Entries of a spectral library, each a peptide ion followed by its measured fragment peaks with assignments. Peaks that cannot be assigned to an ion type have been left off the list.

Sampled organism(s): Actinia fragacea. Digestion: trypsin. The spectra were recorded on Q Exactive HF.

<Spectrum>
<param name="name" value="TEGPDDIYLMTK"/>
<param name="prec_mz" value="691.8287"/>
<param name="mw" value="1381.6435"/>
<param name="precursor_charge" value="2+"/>
<mz>102.055 129.102 136.075 147.112 203.102 213.086 231.097 248.159 270.107 379.200 385.133 492.282 548.272 655.347 768.426 883.452 998.487 1095.529 1152.556</mz>
<abundance>187 423 630 323 1000 176 503 357 220 210 176 231 403 468 175 210 314 191 579</abundance>
<ion>"imm. E" "y1-H2O" "imm. Y" "y1" "a2" "b2-H2O" "b2" "y2" "b3-H2O" "y3" "int. GPDD" "y4" "y9++" "y5" "y6" "y7" "y8" "y9" "y10"</ion>
</Spectrum>
Confidence: firm

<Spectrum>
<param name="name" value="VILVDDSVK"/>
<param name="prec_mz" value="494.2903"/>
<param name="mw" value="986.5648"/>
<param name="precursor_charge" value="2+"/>
<mz>129.102 130.086 147.112 185.164 199.180 213.159 227.175 246.181 300.081 318.092 326.244 333.212 417.160 443.212 448.239 563.265 662.333 757.407 775.416 888.501</mz>
<abundance>96 47 129 1000 93 413 45 45 31 38 31 110 51 30 94 201 271 32 794 71</abundance>
<ion>"y1-H2O" "y1-NH3" "y1" "a2" "int. IL-CO" "b2" "int. IL" "y2" "int. DDS-H2O" "int. DDS" "b3" "y3" "int. VDDS" "int. LVDD" "y4" "y5" "y6" "y7-H2O" "y7" "y8"</ion>
</Spectrum>
Confidence: firm

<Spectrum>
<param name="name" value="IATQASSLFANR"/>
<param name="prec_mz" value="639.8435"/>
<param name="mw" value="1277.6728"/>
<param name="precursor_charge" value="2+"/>
<mz>101.071 120.081 157.133 175.118 185.128 268.165 286.175 301.149 360.197 372.187 488.251 507.266 620.350 707.381 794.413 865.449 976.485 993.510 1094.555 1165.597</mz>
<abundance>164 333 203 290 302 91 84 125 126 92 89 247 134 270 695 1000 130 285 240 131</abundance>
<ion>"imm. Q" "imm. F" "a2" "y1" "b2" "b3-H2O" "b3" "int. ATQ" "y3" "int. ATQA" "y9-H2O++" "y4" "y5" "y6" "y7" "y8" "y9-NH3" "y9" "y10" "y11"</ion>
</Spectrum>
Confidence: firm

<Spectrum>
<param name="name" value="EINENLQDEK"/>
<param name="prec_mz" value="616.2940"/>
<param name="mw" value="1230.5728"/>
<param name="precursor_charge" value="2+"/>
<mz>101.107 102.055 129.102 130.086 147.112 215.139 225.123 243.133 258.144 276.154 329.181 339.166 357.176 358.135 391.181 471.220 501.228 502.214 519.240 632.324 746.367 857.396 875.407 972.433</mz>
<abundance>98 78 1000 91 149 510 98 65 141 122 114 91 55 46 99 57 59 62 95 94 135 46 91 62</abundance>
<ion>"imm. K" "a1" "y1-H2O" "y1-NH3" "y1" "a2" "b2-H2O" "b2" "y2-H2O" "y2" "a3" "b3-H2O" "b3" "int. NEN" "y3" "int. INEN" "y4-H2O" "y4-NH3" "y4" "y5" "y6" "y7-H2O" "y7" "y8-NH3"</ion>
</Spectrum>
Confidence: firm

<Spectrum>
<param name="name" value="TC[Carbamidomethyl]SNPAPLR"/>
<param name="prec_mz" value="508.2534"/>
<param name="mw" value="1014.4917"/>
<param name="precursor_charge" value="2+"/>
<mz>133.043 175.119 234.090 262.085 368.228 385.255 456.292 553.344 667.387 754.418</mz>
<abundance>96 243 188 451 113 232 88 1000 237 927</abundance>
<ion>"imm. C(cam)" "y1" "a2" "b2" "y3-NH3" "y3" "y4" "y5" "y6" "y7"</ion>
</Spectrum>
Confidence: firm